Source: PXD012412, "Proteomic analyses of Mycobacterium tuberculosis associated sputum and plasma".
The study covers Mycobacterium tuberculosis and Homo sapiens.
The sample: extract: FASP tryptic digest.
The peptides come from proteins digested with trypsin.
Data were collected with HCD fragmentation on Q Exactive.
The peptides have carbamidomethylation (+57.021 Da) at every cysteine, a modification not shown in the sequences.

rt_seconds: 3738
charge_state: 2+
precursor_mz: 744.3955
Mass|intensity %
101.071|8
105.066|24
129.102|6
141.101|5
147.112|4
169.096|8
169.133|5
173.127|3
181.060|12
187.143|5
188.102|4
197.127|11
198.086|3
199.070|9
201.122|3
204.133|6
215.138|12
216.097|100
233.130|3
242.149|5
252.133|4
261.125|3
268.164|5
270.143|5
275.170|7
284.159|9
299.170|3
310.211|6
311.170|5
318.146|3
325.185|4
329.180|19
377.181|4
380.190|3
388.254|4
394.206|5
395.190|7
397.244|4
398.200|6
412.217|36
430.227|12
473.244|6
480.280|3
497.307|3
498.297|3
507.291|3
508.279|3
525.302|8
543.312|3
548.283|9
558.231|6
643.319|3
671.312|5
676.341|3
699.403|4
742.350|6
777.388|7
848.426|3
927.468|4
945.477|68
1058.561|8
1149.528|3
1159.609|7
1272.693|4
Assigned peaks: 147.112 -> y1+, 204.133 -> y2+, 275.170 -> y3+, 388.254 -> y4+, 548.283 -> y5+, 676.341 -> y6+, 777.388 -> y7+, 848.426 -> y8+, 945.477 -> y9+, 473.244 -> y9++, 1058.561 -> y10+, 1159.609 -> y11+, 1272.693 -> y12+, 216.097 -> b2+, 329.180 -> b3+, 430.227 -> b4+, 543.312 -> b5+, 129.102 -> y1-H2O+, 380.190 -> y7-H2O++, 927.468 -> y9-H2O+, 198.086 -> b2-H2O+, 199.070 -> b2-NH3+, 311.170 -> b3-H2O+, 412.217 -> b4-H2O+, 525.302 -> b5-H2O+, 188.102 -> a2+, 141.101 -> internal-PA-CO, 169.096 -> internal-PA, 187.143 -> internal-LT-CO, 197.127 -> internal-LT-H2O, 215.138 -> internal-LT, 242.149 -> internal-QL, 252.133 -> internal-PAT-H2O, 270.143 -> internal-PAT, 398.200 -> internal-PATQ, 558.231 -> internal-PATQC, 671.312 -> internal-PATQCL, 101.071 -> imm. Q
Putative peptide: SQLTLPATQCLAGK
Chance of being right: 99%
Alternative assignments: n/a
Chemical formula: C63H110N18O21S | Calculated mass: 1486.7814 Da | Error: -3.3 ppm | Share of listed intensity explained: 77% | Bond coverage: 12 of 13 | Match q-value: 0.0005 | Protein: Immunoglobulin heavy constant alpha 1 (IGHA1, P01876) | Residues: 68-81 | Taxon: Homo sapiens | Neutral mass: 1486.776 Da | Termini: one end was not made by the enzyme | Residues the ladder does not order: S1-Q2